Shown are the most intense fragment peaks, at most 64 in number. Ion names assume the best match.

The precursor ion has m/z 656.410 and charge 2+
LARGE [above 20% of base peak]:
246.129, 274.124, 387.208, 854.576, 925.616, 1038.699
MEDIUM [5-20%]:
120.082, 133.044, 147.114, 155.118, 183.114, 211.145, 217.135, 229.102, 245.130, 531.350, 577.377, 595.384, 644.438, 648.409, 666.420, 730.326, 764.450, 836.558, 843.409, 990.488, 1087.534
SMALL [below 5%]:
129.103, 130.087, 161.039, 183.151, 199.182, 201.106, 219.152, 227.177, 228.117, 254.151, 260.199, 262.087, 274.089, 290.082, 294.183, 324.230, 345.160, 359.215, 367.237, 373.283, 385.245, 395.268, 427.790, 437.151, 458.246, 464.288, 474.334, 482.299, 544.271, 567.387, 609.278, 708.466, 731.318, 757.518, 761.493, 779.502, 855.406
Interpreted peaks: y1 +K 147.114, y2 +I 260.199, y3 +L 373.283, y4 +T 474.334, y5 +G 531.350, y6 +L 644.438, y7 +L 757.518, y8 +P 854.576, y8^2+ 427.790, y9 +A 925.616, y10 +L 1038.699, b2 +C[+57.0215]L 274.124, b3 +L 387.208, b4 +A 458.246, y1-H2O 129.103, y1-NH3 130.087, y8-H2O 836.558, y11-H2O^2+ 567.387, a1 133.044, a2 246.129, a3 359.215, internal PL-CO 183.151, internal LL-CO 199.182, internal PL 211.145, internal LL 227.177, internal PLL 324.230, internal LLGT 385.245, internal LLAP 395.268, internal PLLGT 482.299, internal PLLGTL 595.384
Potential peptides:
1. C[+57.0215]LLAPLLGTLIK | confident, 99%
Formula: C61H110N14O15S | Calculated monoisotopic mass: 1310.7996 Da | Matched intensity: 72% | Backbone bonds with an ion: 10 of 11 | Precursor neutral mass: 1310.805 Da

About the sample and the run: Biological source: Arabidopsis thaliana. The sample: strain: Col-0; genotype: wild type; material: seedlings (cotyledons); treatment: lincomycin; time: 6 days after sowing; extract: soluble protein fraction. Digestion enzyme: trypsin. Instrument used: Q Exactive.